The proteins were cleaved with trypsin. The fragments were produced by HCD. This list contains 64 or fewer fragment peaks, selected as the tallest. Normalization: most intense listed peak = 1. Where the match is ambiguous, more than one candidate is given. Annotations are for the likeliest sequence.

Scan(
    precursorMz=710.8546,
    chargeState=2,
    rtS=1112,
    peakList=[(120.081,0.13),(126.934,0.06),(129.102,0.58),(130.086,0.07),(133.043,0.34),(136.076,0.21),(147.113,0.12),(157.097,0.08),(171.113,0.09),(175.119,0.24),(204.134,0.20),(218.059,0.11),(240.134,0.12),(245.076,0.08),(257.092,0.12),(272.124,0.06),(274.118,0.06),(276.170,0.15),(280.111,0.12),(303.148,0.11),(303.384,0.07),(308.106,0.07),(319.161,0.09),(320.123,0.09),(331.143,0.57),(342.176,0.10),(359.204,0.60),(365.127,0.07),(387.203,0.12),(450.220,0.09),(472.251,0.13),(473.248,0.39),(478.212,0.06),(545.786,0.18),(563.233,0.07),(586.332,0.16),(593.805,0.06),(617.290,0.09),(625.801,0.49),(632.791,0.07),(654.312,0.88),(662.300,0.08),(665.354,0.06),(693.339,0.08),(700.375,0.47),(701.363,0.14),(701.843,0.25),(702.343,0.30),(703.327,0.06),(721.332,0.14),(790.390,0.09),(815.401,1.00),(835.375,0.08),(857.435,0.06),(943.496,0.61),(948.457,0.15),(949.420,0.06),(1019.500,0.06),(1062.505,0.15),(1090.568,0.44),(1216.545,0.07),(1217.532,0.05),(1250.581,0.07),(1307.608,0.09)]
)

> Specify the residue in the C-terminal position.
That is arginine (R).

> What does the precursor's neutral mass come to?
The calculation (m/z − 1.00728) × 2 returns 1419.695 Da.

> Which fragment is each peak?
175.12	y1
359.20	y3
473.25	y4
586.33	y5
700.38	y6
815.40	y7
943.50	y8
472.25	y8^2+
1090.57	y9
545.79	y9^2+
625.80	y10^2+
1307.61	y11
654.31	y11^2+
171.11	b2
331.14	b3
478.21	b4
721.33	b6
835.38	b7
948.46	b8
1062.51	b9
342.18	y3-NH3
617.29	y10-NH3^2+
703.33	b6-H2O
303.15	a3
450.22	a4
693.34	a6
701.84	prec-H2O^2+
702.34	prec-NH3^2+
218.06	internal GC[+57.0215]
276.17	internal FK
280.11	internal C[+57.0215]F-CO
308.11	internal C[+57.0215]F
365.13	internal GC[+57.0215]F
120.08	imm(F)
133.04	imm(C(cam))

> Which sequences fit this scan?
IGC[+57.0215]FKDNINPSR
Conf.: 99%

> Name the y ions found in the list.
y1, y3, y4, y5, y6, y7, y8, y9, y10 and y11.